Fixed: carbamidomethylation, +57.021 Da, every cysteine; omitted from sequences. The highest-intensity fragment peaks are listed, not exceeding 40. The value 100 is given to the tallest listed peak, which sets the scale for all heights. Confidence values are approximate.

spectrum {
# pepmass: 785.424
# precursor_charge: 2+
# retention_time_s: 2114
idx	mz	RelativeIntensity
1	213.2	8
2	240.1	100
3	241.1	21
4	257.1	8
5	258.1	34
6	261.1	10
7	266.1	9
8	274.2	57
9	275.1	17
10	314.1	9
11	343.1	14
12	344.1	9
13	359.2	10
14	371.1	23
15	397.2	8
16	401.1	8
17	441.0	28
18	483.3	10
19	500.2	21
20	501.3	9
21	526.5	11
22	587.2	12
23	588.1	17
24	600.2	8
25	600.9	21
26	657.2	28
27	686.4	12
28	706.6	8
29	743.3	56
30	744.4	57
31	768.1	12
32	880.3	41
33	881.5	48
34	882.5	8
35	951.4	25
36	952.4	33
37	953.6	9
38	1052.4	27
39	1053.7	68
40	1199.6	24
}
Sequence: GTVIFTAHGVSPEVR (0.99)
Modifications: none
Backbone bonds with an ion: 10 of 14
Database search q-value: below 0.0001
Observed mass: 1568.833 Da
Fragment matches: 240.1 is b3-H2O | 274.2 is y2 | 743.3 is y7 | 880.3 is y8 | 258.1 is b3 | 657.2 is y12++ | 441.0 is y8++ | 1052.4 is y10 | 951.4 is y9 | 1199.6 is y11 | 371.1 is b4 | 500.2 is y4 or b5-H2O | 343.1 is a4 | 587.2 is y5 | 686.4 is y6 | 706.6 is y13++ | 600.2 is y11++ | 257.1 is y2-NH3

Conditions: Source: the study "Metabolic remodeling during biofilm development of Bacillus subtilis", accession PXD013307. The material is from Bacillus subtilis subsp. subtilis NCIB 3610 = ATCC 6051 = DSM 10. Recorded for this sample: strain: NCIB 3610; material: pellicle biofilm cells; time: 28 h. The protease used was trypsin. MS/MS fragmentation: HCD. Fragment tolerance: 0.5 m/z.